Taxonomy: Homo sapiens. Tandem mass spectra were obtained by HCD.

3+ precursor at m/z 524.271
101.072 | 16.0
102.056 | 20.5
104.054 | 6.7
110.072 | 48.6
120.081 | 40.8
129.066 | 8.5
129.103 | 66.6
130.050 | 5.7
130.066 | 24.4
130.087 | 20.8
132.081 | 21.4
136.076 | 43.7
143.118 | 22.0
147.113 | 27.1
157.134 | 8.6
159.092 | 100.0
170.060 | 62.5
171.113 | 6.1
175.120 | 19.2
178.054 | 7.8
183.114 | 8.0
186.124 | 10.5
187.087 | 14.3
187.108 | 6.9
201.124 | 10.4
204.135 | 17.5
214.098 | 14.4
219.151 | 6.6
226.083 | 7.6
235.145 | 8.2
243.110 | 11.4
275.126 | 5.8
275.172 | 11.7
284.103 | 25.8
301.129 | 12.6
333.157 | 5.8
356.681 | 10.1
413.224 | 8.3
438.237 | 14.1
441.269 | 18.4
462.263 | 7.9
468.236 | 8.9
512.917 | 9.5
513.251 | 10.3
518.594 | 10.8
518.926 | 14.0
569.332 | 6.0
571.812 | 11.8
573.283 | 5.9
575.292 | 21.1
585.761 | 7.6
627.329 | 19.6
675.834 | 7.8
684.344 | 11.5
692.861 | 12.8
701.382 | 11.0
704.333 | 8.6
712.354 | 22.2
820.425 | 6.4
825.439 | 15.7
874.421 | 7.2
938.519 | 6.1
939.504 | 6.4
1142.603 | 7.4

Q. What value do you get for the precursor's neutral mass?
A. Mass (neutral) 1569.791 Da, computed as (m/z − 1.00728) × 3.

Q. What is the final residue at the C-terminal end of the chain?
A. The residue is lysine (K).

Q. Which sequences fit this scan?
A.
* WNQGFIIHHYAGK (high, 99%)

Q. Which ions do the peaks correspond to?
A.
- Imm-Q, 101.07
- Imm-H, 110.07
- Imm-F, 120.08
- internal-AG, 129.07
- y1-H2O, 129.10
- y1-NH3, 130.09
- Imm-Y, 136.08
- y1, 147.11
- Imm-W, 159.09
- y2-H2O, 186.12
- y2-NH3, 187.11
- y2, 204.14
- internal-NQ, 243.11
- internal-HH, 275.13
- y3, 275.17
- b2-NH3, 284.10
- b2, 301.13
- internal-QGF, 333.16
- y6 2+, 356.68
- y7 2+, 413.22
- y4, 438.24
- parent-NH3 3+, 518.59
- parent-NH3 3+ M+1, 518.93
- y10 2+, 571.81
- y5, 575.29
- y11-NH3 2+, 627.33
- b11-NH3 2+, 675.83
- b11 2+, 684.34
- y12 2+, 692.86
- b12-NH3 2+, 704.33
- y6, 712.35
- y7, 825.44
- y8, 938.52
- y10, 1142.60